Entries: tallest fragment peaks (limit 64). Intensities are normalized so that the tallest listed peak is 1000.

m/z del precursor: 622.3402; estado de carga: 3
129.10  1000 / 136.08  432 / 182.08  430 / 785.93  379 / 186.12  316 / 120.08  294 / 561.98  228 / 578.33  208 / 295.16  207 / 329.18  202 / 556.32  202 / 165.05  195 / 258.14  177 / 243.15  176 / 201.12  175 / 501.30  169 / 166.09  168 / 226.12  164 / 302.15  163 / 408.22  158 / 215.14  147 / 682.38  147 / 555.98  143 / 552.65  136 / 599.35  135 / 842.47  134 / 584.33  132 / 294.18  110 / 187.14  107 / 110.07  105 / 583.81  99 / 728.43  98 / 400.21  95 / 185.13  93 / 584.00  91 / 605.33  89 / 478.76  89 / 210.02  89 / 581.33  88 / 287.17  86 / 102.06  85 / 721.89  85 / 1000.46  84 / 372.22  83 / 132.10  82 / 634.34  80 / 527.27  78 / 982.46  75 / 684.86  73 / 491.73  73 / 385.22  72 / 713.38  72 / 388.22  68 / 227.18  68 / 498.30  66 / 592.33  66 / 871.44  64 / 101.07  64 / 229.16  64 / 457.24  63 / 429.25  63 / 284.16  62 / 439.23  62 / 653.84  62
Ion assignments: 182.08 y1; 295.16 y2; 581.33 y5; 682.38 y6; 584.00 y15³⁺; 385.22 b3; 498.30 b4; 599.35 b5; 842.47 b7; 478.76 b8²⁺; 592.33 b10²⁺; 721.89 b13²⁺; 785.93 b14²⁺; 527.27 b9-NH3²⁺; 583.81 b10-NH3²⁺; 634.34 b11-NH3²⁺; 684.86 b12-NH3²⁺; 713.38 b13-NH3²⁺; 201.12 a2; 287.17 int TGK; 329.18 int NLT; 388.22 int TTGK; 136.08 Imm-Y; 584.33 y15³⁺ isotope
Best candidate: DIRLTKDNNLTTGKIY
Confidence: very high
Modifications: none
Formula: C81H137N23O27
Precursor error: -3.6 ppm
Cleavages seen: 11 of 15
Source protein: CTP synthase 1 (CTPS1, P17812)
Residues: 79-94
Taxon: Homo sapiens
Order not shown by the fragments: I2-R3, K6-D7, N9-L10, T12-G13

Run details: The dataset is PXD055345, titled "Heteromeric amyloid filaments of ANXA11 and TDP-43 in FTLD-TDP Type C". The material is from Homo sapiens. The digest was prepared with chymotrypsin. Tandem mass spectra were obtained on Q Exactive Plus by means of HCD fragmentation.